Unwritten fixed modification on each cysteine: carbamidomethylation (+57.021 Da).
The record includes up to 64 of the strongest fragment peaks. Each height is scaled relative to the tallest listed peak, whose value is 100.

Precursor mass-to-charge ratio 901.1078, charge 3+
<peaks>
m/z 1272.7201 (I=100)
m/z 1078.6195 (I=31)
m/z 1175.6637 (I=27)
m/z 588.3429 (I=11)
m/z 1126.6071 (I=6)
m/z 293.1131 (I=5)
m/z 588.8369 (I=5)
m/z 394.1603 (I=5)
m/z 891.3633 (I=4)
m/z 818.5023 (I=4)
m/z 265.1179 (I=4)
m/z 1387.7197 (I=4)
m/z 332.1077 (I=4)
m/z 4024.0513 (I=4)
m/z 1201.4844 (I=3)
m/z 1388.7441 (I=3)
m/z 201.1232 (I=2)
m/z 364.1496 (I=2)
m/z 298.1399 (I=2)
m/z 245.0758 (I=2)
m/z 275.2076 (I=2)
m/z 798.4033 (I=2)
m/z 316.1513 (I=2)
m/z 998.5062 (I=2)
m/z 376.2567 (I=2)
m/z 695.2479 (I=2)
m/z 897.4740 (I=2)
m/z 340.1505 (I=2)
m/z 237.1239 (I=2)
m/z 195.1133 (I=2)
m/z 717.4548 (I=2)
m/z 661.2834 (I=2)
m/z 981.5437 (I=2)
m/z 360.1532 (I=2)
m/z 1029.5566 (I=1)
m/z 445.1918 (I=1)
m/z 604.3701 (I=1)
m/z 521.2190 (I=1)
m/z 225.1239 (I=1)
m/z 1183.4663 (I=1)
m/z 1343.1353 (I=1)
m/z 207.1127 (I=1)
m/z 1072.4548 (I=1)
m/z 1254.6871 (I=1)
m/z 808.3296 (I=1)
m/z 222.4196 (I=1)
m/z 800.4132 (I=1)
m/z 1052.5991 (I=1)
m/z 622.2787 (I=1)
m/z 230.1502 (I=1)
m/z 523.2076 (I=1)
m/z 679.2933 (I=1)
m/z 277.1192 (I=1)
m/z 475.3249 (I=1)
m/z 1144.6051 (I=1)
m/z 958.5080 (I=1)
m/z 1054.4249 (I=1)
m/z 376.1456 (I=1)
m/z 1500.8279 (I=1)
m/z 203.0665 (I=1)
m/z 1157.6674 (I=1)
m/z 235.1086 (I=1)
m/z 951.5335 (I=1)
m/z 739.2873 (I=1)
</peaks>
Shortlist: {"LSDESFETYELDPPPYTLEVTKK": 0.99}
Mods: none
Molecular formula: C123H185N25O43
Calculated mass: 2700.3058 Da
Precursor error: -1.6 ppm
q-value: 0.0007
Protein match: Pyruvate dehydrogenase E1 component subunit alpha (BJF96_g4570, A0A2J8CZL4)
Protein positions: 54-76
Species: Verticillium dahliae
Observed mass: 2700.302 Da
Specificity: one end was not made by the enzyme
Marked peaks: y11 (1272.7201), y9 (1078.6195), y10 (1175.6637), y10++ (588.3429), int. YE (293.1131), int. ETY (394.1603), b8-H2O (891.3633), y7 (818.5023), int. TY (265.1179), y12 (1387.7197), int. SDE (332.1077), b10 (1201.4844), b2 (201.1232), int. ESF (364.1496), b3-H2O (298.1399), int. DE (245.0758), y2 (275.2076), b3 (316.1513), y3 (376.2567), int. TY-CO (237.1239), int. PP (195.1133), y6 (717.4548), b6-H2O (661.2834), y8 (981.5437), b4 (445.1918), y5 (604.3701), b10-H2O (1183.4663), int. SF-CO (207.1127), b9 (1072.4548), y11-H2O (1254.6871), b7 (808.3296), int. TK (230.1502), b6 (679.2933), int. FE (277.1192), y4 (475.3249), b9-H2O (1054.4249), y13 (1500.8279), int. SD (203.0665), y10-H2O (1157.6674), int. SF (235.1086)

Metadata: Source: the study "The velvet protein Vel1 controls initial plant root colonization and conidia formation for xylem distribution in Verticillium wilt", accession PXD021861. Derived from Verticillium dahliae JR2. The study characterises the four velvet proteins of the plant-pathogenic fungus Verticillium dahliae (Vel1, Vel2, Vel3, Vos1) in development, secondary metabolism and tomato infection. For the proteomics part, GFP-tagged velvet proteins were affinity-purified from vegetative mycelium with GFP-Trap beads and compared with free GFP and wild-type controls to find interaction partners. Experimental condition: strain: JR2; material: mycelium; medium: potato dextrose medium; time: 72 h growth; extract: GFP-Trap affinity pull-down. The sample was digested using trypsin. Run on Q Exactive HF. Where isotope peaks gave a fragment's charge, it was converted to its singly charged m/z.